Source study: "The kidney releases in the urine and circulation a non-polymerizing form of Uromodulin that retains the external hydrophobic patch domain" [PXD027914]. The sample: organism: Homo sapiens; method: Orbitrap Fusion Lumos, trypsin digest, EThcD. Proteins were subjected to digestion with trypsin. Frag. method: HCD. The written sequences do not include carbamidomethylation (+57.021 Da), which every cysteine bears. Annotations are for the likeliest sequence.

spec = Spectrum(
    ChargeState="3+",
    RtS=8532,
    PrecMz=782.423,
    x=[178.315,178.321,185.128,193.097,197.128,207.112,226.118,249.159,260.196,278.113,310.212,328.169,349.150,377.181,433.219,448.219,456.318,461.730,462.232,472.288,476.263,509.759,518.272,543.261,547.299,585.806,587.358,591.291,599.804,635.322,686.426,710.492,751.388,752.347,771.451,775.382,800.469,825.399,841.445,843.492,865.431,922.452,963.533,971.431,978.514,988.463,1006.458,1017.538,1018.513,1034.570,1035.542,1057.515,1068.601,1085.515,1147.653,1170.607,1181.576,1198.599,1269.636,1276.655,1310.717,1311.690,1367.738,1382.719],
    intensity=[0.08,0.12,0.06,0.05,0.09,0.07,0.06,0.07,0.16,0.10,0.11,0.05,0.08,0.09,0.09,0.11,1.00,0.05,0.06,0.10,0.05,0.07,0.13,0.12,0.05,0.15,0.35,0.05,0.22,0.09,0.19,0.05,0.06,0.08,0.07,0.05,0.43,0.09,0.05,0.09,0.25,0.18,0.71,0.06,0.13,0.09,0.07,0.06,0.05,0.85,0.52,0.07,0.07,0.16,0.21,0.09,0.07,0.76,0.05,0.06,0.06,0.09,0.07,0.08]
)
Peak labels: 260.196: y2 | 456.318: y4 | 587.358: y5 | 686.426: y6 | 800.469: y7 | 963.533: y8 | 1034.570: y9 | 1147.653: y10 | 1310.717: y11 | 1367.738: y12 | 476.263: b4 | 547.299: b5 | 751.388: b7 | 865.431: b8 | 433.219: b8(2+) | 978.514: b9 | 1035.542: b10 | 518.272: b10(2+) | 1198.599: b11 | 599.804: b11(2+) | 1311.690: b12 | 1382.719: b13 | 1018.513: b10-NH3 | 509.759: b10-NH3(2+) | 1181.576: b11-NH3 | 591.291: b11-NH3(2+) | 1170.607: a11 | 185.128: internal IA | 197.128: internal PV | 278.113: internal YN | 310.212: internal PVL | 328.169: internal VMP | 349.150: internal AYN | 377.181: internal YNV | 448.219: internal NLGY | 462.232: internal IAYN
Best candidate: LPHQAGFNLGYIAYNVMPVLK
Estimated probability: 0.99
Modified residues: none
Monoisotopic mass: 2344.2402 Da
Backbone bonds with an ion: 14 of 20
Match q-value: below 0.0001
Observed mass: 2344.247 Da